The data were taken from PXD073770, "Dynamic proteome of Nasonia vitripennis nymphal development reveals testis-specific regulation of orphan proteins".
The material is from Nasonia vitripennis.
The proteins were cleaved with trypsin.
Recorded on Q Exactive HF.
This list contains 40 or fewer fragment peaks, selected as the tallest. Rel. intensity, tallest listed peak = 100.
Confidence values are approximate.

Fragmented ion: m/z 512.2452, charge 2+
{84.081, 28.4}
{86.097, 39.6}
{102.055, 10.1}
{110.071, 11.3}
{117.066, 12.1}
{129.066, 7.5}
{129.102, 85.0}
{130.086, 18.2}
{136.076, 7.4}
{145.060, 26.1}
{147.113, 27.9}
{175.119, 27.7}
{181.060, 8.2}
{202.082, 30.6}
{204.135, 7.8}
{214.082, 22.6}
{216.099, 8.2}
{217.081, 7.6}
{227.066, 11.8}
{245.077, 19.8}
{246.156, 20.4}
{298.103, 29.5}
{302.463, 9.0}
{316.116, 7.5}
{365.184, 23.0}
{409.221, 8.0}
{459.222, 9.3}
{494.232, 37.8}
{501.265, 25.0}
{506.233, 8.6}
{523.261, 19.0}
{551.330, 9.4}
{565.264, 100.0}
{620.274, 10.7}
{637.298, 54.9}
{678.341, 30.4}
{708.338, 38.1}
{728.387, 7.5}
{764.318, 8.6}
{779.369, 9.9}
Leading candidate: GSSNLAEM[Oxidation]AK, 0.90
Mods: oxidation on M8 | Chemical formula: C40H70N12O17S | Theoretical neutral mass: 1022.4703 Da | Cleavages seen: 6 of 9 | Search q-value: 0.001 | Source protein: Lambda-crystallin (100116345, A0A7M7G2J4)
Fragment matches:
{84.081, 28.4} <K-NH3 immonium>
{86.097, 39.6} <L/I immonium>
{102.055, 10.1} <E immonium>
{110.071, 11.3} <?>
{117.066, 12.1} <a2>
{129.066, 7.5} <?>
{129.102, 85.0} <y1-H2O>
{130.086, 18.2} <y1-NH3>
{136.076, 7.4} <?>
{145.060, 26.1} <b2>
{147.113, 27.9} <y1>
{175.119, 27.7} <?>
{181.060, 8.2} <?>
{202.082, 30.6} <?>
{204.135, 7.8} <?>
{214.082, 22.6} <b3-H2O>
{216.099, 8.2} <?>
{217.081, 7.6} <?>
{227.066, 11.8} <?>
{245.077, 19.8} <?>
{246.156, 20.4} <?>
{298.103, 29.5} <?>
{302.463, 9.0} <?>
{316.116, 7.5} <?>
{365.184, 23.0} <y3>
{409.221, 8.0} <?>
{459.222, 9.3} <b5>
{494.232, 37.8} <y4>
{501.265, 25.0} <y5-CH4SO>
{506.233, 8.6} <?>
{523.261, 19.0} <?>
{551.330, 9.4} <?>
{565.264, 100.0} <y5>
{620.274, 10.7} <?>
{637.298, 54.9} <?>
{678.341, 30.4} <y6>
{708.338, 38.1} <?>
{728.387, 7.5} <?>
{764.318, 8.6} <?>
{779.369, 9.9} <?>
Another precursor seems to contribute: EDAANNYAR, 2+, precursor 512.23. Ions: y1 175.12, b2 245.08, y2 246.16, b3 316.12, y3 409.22, y4 523.26, y6 708.34